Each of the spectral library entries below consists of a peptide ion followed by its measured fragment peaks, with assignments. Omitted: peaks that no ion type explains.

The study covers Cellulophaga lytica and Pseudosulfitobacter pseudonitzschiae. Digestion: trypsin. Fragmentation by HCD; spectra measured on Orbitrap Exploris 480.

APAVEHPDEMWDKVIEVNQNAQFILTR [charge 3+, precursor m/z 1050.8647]
141.102: 1315 a2, 159.092: 1609 Imm-W, 169.097: 1343 b2,
175.119: 1368 y1, 240.134: 1883 b3, 244.129: 1305 int. DK,
268.167: 727 int. PAV, 276.167: 1785 y2, 311.208: 1407 a4,
339.203: 1469 b4, 389.251: 3813 y3, 468.246: 2608 b5,
502.335: 2065 y4, 534.271: 804 int. PAVEH, 577.312: 2505 a6,
605.304: 6798 b6, 649.404: 2211 y5, 689.788: 951 b12++,
690.292: 1152 b12++ isotope, 744.831: 649 b13-H2O++, 745.338: 842 b13-H2O++ isotope,
753.839: 2951 b13++, 774.277: 632 int. PDEMWD, 777.467: 2125 y6,
794.364: 1995 b14-H2O++, 803.373: 7391 b14++, 817.385: 925 b8,
848.501: 2725 y7, 859.915: 3617 b15++, 887.002: 1018 y15++,
915.437: 697 b16-H2O++, 924.438: 3561 b16++, 946.438: 1195 b9,
962.543: 4821 y8, 973.968: 2398 b17++, 1027.182: 807 y26+++,
1045.193: 4715 p-NH3+++, 1073.572: 745 y9-NH3, 1077.472: 2551 b10,
1090.601: 4299 y9, 1095.026: 1128 b19++, 1167.591: 686 y19++,
1204.644: 9999 y10, 1251.596: 776 b22++, 1263.547: 2659 b11,
1265.128: 746 y21-NH3++, 1273.645: 5813 y21++, 1286.682: 655 y11-NH3,
1303.716: 5833 y11, 1325.130: 743 b23++, 1333.664: 1181 y22-NH3++,
1342.172: 1559 y22++, 1342.669: 3235 y22++ isotope, 1378.573: 3262 b12,
1381.673: 966 b24++, 1406.704: 952 y23++, 1415.731: 840 y12-NH3,
1432.755: 6024 y12, 1545.836: 4377 y13, 1644.898: 1094 y14
Probability correct: 99%

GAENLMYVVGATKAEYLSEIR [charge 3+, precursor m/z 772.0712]
101.071: 2677 a2, 102.055: 2373 Imm-E, 104.053: 697 Imm-M,
129.066: 3674 b2, 136.076: 2442 Imm-Y, 171.150: 986 int. VV-CO,
175.120: 1325 y1, 199.145: 588 int. VV, 200.140: 797 int. KA,
226.083: 1103 int. EN-H2O, 228.135: 1682 int. NL, 230.150: 583 int. TK,
235.145: 735 int. YV-CO, 244.094: 1993 int. EN, 258.109: 1417 b3,
263.140: 1006 int. YV, 267.118: 843 int. MY-CO, 288.203: 2017 y2,
295.111: 1669 int. MY, 355.127: 840 b4-NH3, 372.149: 1512 b4,
394.178: 1538 int. MYV, 457.242: 1341 a5, 468.205: 2319 b5-NH3,
485.236: 2549 b5, 504.278: 1956 y4, 554.805: 693 y9++,
599.250: 1257 b6-NH3, 605.328: 1084 y10++, 617.367: 1211 y5,
640.850: 715 y11++, 669.357: 4601 y12++, 718.891: 6551 y13++,
768.427: 5046 y14++, 780.427: 2511 y6, 849.959: 9999 y15++,
909.468: 2368 y7, 915.478: 9947 y16++, 972.023: 2457 y17++,
972.521: 3406 y17++ isotope, 980.505: 5525 y8, 1020.535: 577 y18-NH3++,
1029.040: 2401 y18++, 1108.610: 1600 y9, 1209.651: 2514 y10,
1280.689: 1165 y11, 1337.704: 4677 y12, 1436.780: 2230 y13
Probability correct: 90%

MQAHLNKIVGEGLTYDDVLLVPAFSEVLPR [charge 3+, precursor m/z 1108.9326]
272.170: 281 y2, 394.122: 227 int. YDD, 440.206: 225 a4,
468.204: 280 b4, 495.172: 292 int. TYDD, 508.282: 744 y9++,
557.810: 279 y10++, 695.335: 320 b6, 696.386: 355 b13++,
700.391: 223 y6, 738.397: 273 b14-NH3++, 746.899: 434 b14++,
805.411: 284 b7-H2O, 819.436: 303 b15-H2O++, 823.425: 429 b7,
847.467: 399 y7, 885.938: 283 b16++, 886.438: 357 b16++ isotope,
918.487: 758 y8, 936.501: 660 b8, 943.460: 2422 b17++,
983.989: 460 b18-H2O++, 984.481: 894 b18-NH3++, 992.995: 2251 b18++,
1015.558: 9999 y9, 1035.578: 1376 b9, 1040.528: 393 b19-H2O++,
1049.538: 1774 b19++, 1092.585: 369 b10, 1097.088: 277 b20-H2O++,
1106.088: 1102 b20++, 1114.629: 2397 y10, 1155.613: 569 b21++,
1221.636: 486 b11, 1227.703: 1930 y11, 1340.799: 1173 y12,
1492.777: 234 b14, 1497.793: 358 y27++
Probability correct: 99%

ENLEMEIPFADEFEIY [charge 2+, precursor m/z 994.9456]
102.055: 1965 a1, 120.081: 5181 Imm-F, 136.076: 1502 Imm-Y,
182.082: 2443 y1, 215.140: 1824 int. LE-CO, 216.098: 736 a2,
243.135: 2457 int. LE, 244.093: 2735 b2, 245.077: 1168 int. DE,
245.129: 1308 int. PF, 261.091: 1659 int. EM, 277.119: 4006 int. EF,
295.167: 4202 y2, 316.168: 2232 int. PFA, 339.165: 1742 b3-H2O,
357.176: 4190 b3, 372.120: 900 int. EME-H2O, 374.177: 1640 int. LEM,
390.132: 1178 int. EME, 406.163: 970 int. EFE, 431.191: 9999 int. PFAD,
468.210: 4037 b4-H2O, 469.196: 1767 b4-NH3, 486.219: 4299 b4,
488.218: 1332 int. NLEM, 503.219: 1574 int. LEME, 521.189: 2236 int. DEFE,
560.235: 7892 int. PFADE, 599.243: 1134 b5-H2O, 600.242: 1735 b5-NH3,
617.262: 3811 b5, 707.302: 3745 int. PFADEF, 718.312: 1172 a6,
728.299: 2389 b6-H2O, 729.286: 2995 b6-NH3, 746.303: 7493 b6,
841.384: 1968 b7-H2O, 842.365: 4726 b7-NH3, 859.388: 5942 b7,
1130.503: 5596 y9
Probability correct: 99%

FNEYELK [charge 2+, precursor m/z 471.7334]
102.055: 313 Imm-E, 120.081: 9999 Imm-F, 129.102: 1123 y1-H2O,
130.086: 573 y1-NH3, 136.076: 1086 Imm-Y, 147.113: 1320 y1,
226.082: 110 int. NE-H2O, 234.125: 247 a2, 242.186: 302 y2-H2O,
244.094: 310 int. NE, 245.093: 621 b2-NH3, 260.197: 2835 y2,
262.119: 774 b2, 265.118: 233 int. EY-CO, 275.104: 154 int. EY-H2O,
293.114: 408 int. EY, 371.229: 659 y3-H2O, 374.134: 202 b3-NH3,
389.240: 575 y3, 391.160: 199 b3, 404.145: 204 int. EYE-H2O,
406.199: 134 int. YEL, 407.155: 327 int. NEY, 422.157: 397 int. EYE,
536.199: 507 int. NEYE, 552.304: 1066 y4, 663.337: 515 y5-H2O,
681.346: 1807 y5, 778.364: 1502 y6-NH3, 795.390: 2644 y6
Probability correct: 99%

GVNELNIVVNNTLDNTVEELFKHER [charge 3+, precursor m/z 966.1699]
120.081: 5337 Imm-F, 129.102: 9519 a2, 157.097: 4236 b2,
175.119: 6930 y1, 271.140: 7270 b3, 304.162: 3417 y2,
327.204: 2528 int. NIV, 357.178: 6526 int. NEL, 383.158: 3257 b4-NH3,
400.182: 9999 b4, 441.220: 9853 y3, 471.222: 2746 int. NELN,
485.269: 2655 a5, 513.268: 4614 b5, 569.316: 5528 y4,
610.284: 5512 b6-NH3, 627.310: 2604 b6, 716.382: 4989 y5,
723.370: 6386 b7-NH3, 740.395: 5008 b7, 815.422: 2693 y13++,
829.462: 3732 y6, 958.513: 3530 y7, 979.977: 5695 y16++,
1021.013: 3400 y17-NH3++, 1029.516: 6461 y17++, 1087.555: 5604 y8,
1186.617: 2703 y9, 1187.626: 3417 y9 isotope, 1249.657: 6407 b12-H2O,
1401.723: 3689 y11
Probability correct: 99%